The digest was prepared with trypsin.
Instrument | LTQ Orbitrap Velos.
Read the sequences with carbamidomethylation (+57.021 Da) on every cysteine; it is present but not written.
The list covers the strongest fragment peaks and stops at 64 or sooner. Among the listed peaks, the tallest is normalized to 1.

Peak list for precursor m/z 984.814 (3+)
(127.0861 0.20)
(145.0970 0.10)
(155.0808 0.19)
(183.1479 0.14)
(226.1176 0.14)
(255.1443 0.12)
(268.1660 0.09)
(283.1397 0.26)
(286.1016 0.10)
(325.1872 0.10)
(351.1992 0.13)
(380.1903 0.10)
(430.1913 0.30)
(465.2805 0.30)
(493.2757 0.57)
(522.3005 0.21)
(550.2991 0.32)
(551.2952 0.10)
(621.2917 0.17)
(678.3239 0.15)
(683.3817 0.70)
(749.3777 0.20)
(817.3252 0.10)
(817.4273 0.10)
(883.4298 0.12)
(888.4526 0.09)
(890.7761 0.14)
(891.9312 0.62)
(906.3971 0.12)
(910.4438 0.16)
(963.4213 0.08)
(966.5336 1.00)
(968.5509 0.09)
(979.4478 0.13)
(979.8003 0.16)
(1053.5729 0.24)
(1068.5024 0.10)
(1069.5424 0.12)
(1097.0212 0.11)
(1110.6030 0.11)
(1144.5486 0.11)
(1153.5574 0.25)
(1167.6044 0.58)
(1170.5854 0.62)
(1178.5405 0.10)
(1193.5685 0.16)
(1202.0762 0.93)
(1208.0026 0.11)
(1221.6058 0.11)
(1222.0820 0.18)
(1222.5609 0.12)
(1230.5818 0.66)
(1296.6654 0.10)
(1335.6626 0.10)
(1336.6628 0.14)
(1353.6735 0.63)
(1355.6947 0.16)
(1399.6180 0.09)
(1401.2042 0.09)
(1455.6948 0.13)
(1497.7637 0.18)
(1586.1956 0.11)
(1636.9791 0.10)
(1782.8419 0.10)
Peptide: no reliable match